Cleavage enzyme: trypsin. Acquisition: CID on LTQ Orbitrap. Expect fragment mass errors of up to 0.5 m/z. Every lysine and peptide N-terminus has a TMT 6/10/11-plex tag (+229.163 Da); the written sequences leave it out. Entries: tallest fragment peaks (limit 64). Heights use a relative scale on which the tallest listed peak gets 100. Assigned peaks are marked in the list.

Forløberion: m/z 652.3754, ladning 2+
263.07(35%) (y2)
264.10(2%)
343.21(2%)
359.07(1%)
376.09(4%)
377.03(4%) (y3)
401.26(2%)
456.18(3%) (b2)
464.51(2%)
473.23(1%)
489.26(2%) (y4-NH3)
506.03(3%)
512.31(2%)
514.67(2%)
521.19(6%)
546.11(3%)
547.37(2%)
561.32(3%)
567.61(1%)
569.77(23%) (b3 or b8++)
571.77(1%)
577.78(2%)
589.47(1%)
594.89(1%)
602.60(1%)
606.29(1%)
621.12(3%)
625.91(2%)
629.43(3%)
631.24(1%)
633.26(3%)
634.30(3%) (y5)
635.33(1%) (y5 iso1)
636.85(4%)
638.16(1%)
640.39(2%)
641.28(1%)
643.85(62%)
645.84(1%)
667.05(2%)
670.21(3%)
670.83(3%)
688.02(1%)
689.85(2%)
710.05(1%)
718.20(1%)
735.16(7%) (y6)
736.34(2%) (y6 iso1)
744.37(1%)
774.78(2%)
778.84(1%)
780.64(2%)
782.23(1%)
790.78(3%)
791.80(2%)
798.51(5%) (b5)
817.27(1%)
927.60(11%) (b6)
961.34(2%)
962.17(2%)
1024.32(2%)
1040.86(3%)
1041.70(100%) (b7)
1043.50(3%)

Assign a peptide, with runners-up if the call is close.
ILLTQENPF [high, 99%]

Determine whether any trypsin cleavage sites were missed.
Zero.

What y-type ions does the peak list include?
y2, y3, y5 and y6.

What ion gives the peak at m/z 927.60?
The ion observed at m/z 927.60 is b6. It represents the first 6 residues (ILLTQE), charge 1+.

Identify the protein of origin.
RNA cytosine C(5)-methyltransferase NSUN2 (NSUN2, Q08J23), residues 629 to 637.